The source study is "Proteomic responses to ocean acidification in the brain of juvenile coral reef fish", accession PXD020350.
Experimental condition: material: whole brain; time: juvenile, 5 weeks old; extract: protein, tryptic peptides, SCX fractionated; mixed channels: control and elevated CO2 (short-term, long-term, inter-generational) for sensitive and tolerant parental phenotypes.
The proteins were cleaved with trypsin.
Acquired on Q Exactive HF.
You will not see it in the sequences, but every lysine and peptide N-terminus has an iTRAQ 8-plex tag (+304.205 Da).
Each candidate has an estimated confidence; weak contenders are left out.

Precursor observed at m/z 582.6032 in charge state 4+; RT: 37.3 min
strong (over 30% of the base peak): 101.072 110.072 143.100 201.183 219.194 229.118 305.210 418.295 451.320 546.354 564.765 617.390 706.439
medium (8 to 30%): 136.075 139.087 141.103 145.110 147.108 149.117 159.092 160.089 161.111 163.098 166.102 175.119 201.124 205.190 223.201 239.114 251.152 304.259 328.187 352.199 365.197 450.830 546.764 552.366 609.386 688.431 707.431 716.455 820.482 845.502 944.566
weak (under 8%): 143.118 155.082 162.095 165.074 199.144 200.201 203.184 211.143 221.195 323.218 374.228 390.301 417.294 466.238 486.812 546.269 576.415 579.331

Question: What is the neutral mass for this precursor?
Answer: Result 2326.384 Da; calc: (m/z − 1.00728) × 4.

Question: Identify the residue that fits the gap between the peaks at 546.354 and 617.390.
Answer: Gap 71.036: alanine (A), residue mass 71.037.

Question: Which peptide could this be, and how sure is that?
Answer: IQAVEVVITHLNPGTK, confident, 99%

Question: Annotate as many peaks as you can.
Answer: Q immonium at 101.07, H immonium at 110.07, internal-PG at 155.08, internal-VV at 199.14, internal-VE-CO at 201.12, internal-VE at 229.12, internal-TH at 239.11, internal-HL at 251.15, whole tag at 305.21, internal-VEV at 328.19, internal-ITH at 352.20, a1 at 390.30, b1 at 418.30, y1 at 451.32, internal-THLN at 466.24, b2 at 546.35, y2 at 552.37, y3 at 609.39, b3 at 617.39, y4-H2O at 688.43, y4 at 706.44, b4 at 716.46, y5 at 820.48, b5 at 845.50, b6 at 944.57

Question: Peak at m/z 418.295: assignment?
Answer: The peak at m/z 418.295 is the ion b1, which here means the first residue (I), charge 1+.

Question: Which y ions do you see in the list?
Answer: y1, y2, y3, y4 and y5.

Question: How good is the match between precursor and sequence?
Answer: Against the calculated m/z of 582.6031, the error is +0.1 ppm.

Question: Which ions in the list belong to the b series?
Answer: b1, b2, b3, b4, b5 and b6.